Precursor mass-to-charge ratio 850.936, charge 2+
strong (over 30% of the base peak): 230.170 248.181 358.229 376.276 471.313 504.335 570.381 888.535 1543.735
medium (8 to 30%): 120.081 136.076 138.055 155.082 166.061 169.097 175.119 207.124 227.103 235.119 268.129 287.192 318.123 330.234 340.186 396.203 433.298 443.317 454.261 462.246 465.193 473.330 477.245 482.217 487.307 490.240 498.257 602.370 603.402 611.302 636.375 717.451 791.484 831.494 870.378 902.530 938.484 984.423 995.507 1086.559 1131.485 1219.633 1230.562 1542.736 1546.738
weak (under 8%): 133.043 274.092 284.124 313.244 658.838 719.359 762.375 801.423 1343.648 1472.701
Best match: (+229.16)-GAIVFNATSEFC(+57.02)R (99%)
Modifications: a TMT 6/10/11-plex tag on the N-terminus and carbamidomethylation on C12
Calculated monoisotopic mass: 1699.8555 Da
Bonds covered: 9 of 12
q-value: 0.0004
Source protein: U4/U6.U5 tri-snRNP-associated protein 1 (SART1, O43290)
Residues: 549-561
Species: Homo sapiens
Order not fixed by the main ion series: T8-E10, F11-C12
Matched peaks:
230.170 tag ion
358.229 b2
471.313 b3
570.381 b4
175.119 y1
120.081 imm F
1131.485 y9
482.217 y3
1230.562 y10
287.192 b1
443.317 a3
330.234 a2
717.451 b5
831.494 b6
318.123 y2-NH3
984.423 y8
465.193 y3-NH3
902.530 b7
870.378 y7
133.043 imm C(cam)
1343.648 y11

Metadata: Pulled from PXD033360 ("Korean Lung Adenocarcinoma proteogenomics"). This sample is of Homo sapiens origin. The sample: material: lung tissue; clinical group: never-smoker lung adenocarcinoma without EGFR or ALK alteration; extract: tryptic peptides, high-pH reversed-phase fraction, global proteome; fraction: 8. Enzyme: trypsin. MS/MS on Q Exactive, fragmentation by HCD.